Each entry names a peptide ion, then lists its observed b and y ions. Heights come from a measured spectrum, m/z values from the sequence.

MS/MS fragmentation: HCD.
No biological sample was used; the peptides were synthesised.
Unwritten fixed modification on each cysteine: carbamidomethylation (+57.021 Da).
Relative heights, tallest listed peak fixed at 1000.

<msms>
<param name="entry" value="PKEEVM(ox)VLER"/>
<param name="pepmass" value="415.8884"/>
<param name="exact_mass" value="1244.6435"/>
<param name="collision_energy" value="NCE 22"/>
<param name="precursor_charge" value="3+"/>
<moz>175.119 209.126 226.155 242.624 258.661 292.158 304.162 332.178 355.198 365.676 381.713 415.210 417.246 471.752 484.240 516.314 536.273 574.803 583.309 663.349 730.344 829.412</moz>
<y>99 70 56 5 76 137 328 337 20 501 78 275 1000 39 63 967 11 206 178 172 149 50</y>
<annotation>"y1" "y3++" "b2" "b4++" "y4++" "b5++" "y2" "y5++" "b3" "b6++" "y6++" "b7++" "y3" "b8++" "b4" "y4" "b9++" "y9++" "b5" "y5" "b6" "b7"</annotation>
</msms>

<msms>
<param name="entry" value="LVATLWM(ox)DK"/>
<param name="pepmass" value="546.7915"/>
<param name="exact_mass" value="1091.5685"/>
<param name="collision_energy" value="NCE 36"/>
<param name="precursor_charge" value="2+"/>
<moz>147.113 213.160 262.140 284.197 354.673 385.245 409.175 595.254 708.339 809.386 880.423 979.492</moz>
<y>79 1000 188 114 30 45 599 688 319 607 884 103</y>
<annotation>"y1" "b2" "y2" "b3" "y5++" "b4" "y3" "y4" "y5" "y6" "y7" "y8"</annotation>
</msms>

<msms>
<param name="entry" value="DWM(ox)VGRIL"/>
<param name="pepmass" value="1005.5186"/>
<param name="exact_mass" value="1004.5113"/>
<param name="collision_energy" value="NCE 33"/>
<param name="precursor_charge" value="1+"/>
<moz>132.102 245.186 302.114 401.287 449.149 458.309 548.217 557.377 605.239 704.412 761.340 874.424 890.492</moz>
<y>18 91 350 125 447 192 86 210 32 31 200 105 1000</y>
<annotation>"y1" "y2" "b2" "y3" "b3" "y4" "b4" "y5" "b5" "y6" "b6" "b7" "y7"</annotation>
</msms>

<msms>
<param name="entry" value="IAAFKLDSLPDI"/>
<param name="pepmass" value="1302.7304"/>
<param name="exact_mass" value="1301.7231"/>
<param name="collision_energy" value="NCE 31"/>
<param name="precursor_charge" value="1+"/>
<moz>185.128 256.166 344.182 403.234 531.329 644.413 759.440 846.472 900.504 959.556 1171.636</moz>
<y>133 499 148 226 307 574 560 652 99 1000 114</y>
<annotation>"b2" "b3" "y3" "b4" "b5" "b6" "b7" "b8" "y8" "b9" "b11"</annotation>
</msms>

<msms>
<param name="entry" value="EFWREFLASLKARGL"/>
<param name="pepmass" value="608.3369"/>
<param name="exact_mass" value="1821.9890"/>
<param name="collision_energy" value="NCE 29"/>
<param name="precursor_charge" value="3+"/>
<moz>132.102 189.123 272.682 277.118 310.153 329.224 345.224 372.740 374.674 408.259 416.262 448.208 464.801 504.751 538.335 540.269 544.357 583.785 619.299 657.441 680.907 744.473 748.341 773.946 815.510 847.480 895.410 928.594 1008.494 1079.531 1166.563 1279.647</moz>
<y>96 27 177 52 27 219 43 529 28 458 661 187 126 124 82 135 1000 57 68 347 74 766 150 405 590 62 375 91 221 213 173 110</y>
<annotation>"y1" "y2" "y5++" "b2" "b4++" "y6++" "y3" "y7++" "b5++" "y8++" "y4" "b6++" "y9++" "b7++" "y10++" "b8++" "y5" "b9++" "b4" "y6" "y12++" "y7" "b5" "y13++" "y8" "y14++" "b6" "y9" "b7" "b8" "b9" "b10"</annotation>
</msms>

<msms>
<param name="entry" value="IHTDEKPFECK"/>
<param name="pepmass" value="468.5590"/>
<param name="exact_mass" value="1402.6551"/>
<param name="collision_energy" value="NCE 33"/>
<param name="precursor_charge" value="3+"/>
<moz>147.113 251.150 307.143 340.657 352.198 436.186 467.225 469.226 577.263 583.254 645.793 680.307 808.402</moz>
<y>458 701 430 646 113 118 215 344 367 306 180 1000 88</y>
<annotation>"y1" "b2" "y2" "y5++" "b3" "y3" "b4" "y7++" "y9++" "y4" "y10++" "y5" "y6"</annotation>
</msms>

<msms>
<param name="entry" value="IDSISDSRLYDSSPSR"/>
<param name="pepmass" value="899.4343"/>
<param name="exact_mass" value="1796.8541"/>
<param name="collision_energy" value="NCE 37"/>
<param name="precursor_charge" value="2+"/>
<moz>175.119 229.118 316.150 359.204 446.236 533.268 575.791 584.291 641.805 648.295 785.379 811.358 842.892 874.427 924.442 1150.574 1265.601 1352.633 1439.665 1623.750</moz>
<y>255 195 191 108 53 1000 32 750 49 112 693 159 31 52 149 121 442 165 48 37</y>
<annotation>"y1" "b2" "b3" "y3" "y4" "y5" "b10++" "y10++" "y11++" "y6" "y14++" "y7" "y15++" "b8" "y8" "b10" "b11" "b12" "b13" "b15"</annotation>
</msms>

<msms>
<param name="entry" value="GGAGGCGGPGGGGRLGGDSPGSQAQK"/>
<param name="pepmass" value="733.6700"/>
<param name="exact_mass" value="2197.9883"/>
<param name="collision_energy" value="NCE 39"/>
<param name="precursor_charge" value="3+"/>
<moz>115.050 147.113 186.087 243.109 275.171 300.130 346.208 358.190 460.161 474.267 517.182 561.299 574.204 618.321 679.345 707.855 715.373 736.366 764.877 802.405 813.403 841.914 870.425 950.440 974.454 978.951 1007.461 1031.475 1144.559 1397.598</moz>
<y>312 640 436 592 538 436 857 91 120 170 55 191 35 155 98 185 726 378 524 581 1000 504 887 243 55 139 148 108 76 58</y>
<annotation>"b2" "y1" "b3" "b4" "y2" "b5" "y3" "y7++" "b6" "y4" "b7" "y5" "b8" "y6" "y14++" "y15++" "y7" "y16++" "y17++" "y8" "y18++" "y19++" "y20++" "y21++" "y10" "y22++" "y23++" "y11" "y12" "b18"</annotation>
</msms>

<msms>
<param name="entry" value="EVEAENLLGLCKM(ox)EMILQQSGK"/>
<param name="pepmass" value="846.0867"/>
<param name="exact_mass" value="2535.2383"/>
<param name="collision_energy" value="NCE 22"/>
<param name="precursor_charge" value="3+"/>
<moz>147.113 229.118 291.166 358.161 419.225 547.283 654.836 660.367 734.852 773.452 791.393 816.884 819.904 876.446 904.492 990.010 1054.531 1090.050 1154.571</moz>
<y>83 306 96 146 76 203 128 344 285 245 120 147 1000 682 126 377 298 420 658</y>
<annotation>"y1" "b2" "y3" "b3" "y4" "y5" "y11++" "y6" "y12++" "y7" "y13++" "b14++" "y14++" "y15++" "y8" "y17++" "y18++" "y19++" "y20++"</annotation>
</msms>